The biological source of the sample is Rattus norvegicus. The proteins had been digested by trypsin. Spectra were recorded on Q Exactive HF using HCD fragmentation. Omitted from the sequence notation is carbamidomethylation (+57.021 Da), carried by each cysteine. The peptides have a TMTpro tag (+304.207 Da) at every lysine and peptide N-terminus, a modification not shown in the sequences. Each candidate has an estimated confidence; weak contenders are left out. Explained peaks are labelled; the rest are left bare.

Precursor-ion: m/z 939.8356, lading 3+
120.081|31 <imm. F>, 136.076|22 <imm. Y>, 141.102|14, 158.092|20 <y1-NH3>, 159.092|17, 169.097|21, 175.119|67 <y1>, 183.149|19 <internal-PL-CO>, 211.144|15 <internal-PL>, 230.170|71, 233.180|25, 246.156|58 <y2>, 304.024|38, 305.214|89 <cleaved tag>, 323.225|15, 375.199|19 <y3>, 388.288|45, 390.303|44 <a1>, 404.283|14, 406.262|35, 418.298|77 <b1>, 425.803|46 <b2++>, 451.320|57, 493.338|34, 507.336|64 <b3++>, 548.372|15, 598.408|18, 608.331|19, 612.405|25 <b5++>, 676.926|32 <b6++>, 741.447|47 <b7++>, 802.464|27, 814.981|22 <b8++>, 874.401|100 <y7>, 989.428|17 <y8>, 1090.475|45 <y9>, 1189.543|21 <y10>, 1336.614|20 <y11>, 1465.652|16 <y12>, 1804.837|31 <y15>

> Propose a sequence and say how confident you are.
{"LKYPLEEFVTDNQQEEAR": "confident, 99%"}

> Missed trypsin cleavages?
The enzyme failed to cut after K2, giving a count of 1.

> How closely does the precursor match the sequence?
The calculated value is m/z 939.8353, and the resulting error is +0.3 ppm.